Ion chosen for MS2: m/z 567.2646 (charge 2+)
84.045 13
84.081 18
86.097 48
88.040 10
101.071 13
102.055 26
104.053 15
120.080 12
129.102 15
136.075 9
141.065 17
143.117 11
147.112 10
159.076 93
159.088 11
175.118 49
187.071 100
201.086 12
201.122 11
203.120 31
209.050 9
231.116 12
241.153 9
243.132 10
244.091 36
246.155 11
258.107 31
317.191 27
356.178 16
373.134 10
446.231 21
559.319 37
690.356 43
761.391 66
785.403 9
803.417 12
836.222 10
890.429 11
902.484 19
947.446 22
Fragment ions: imm E-H2O = 84.045, imm L/I = 86.097, a1 = 88.040, imm E = 102.055, imm M = 104.053, a2 = 159.076, y1 = 175.118, b2 = 187.071, int. EA = 201.086, int. LE = 243.132, b3 = 244.091, y2 = 246.155, int. AGE = 258.107, y3 = 317.191, b4 = 373.134, y4 = 446.231, y5 = 559.319, y6 = 690.356, y7 = 761.391, y8 = 890.429, y9 = 947.446
Top candidate: DAGEAMLEAAR
Confidence: 99%
Alternatives: none
Mods: none
Mass error: -3.2 ppm
Explained intensity: 73%
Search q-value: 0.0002
Protein's organism: Nitrospira moscoviensis
Observed mass: 1132.515 Da
Stretches of unproven order: D1-A2

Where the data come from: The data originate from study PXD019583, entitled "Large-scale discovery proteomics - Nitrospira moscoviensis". Species sampled: Nitrospira moscoviensis. Cleavage enzyme: trypsin. The mass spectrometer used for acquisition was Q Exactive.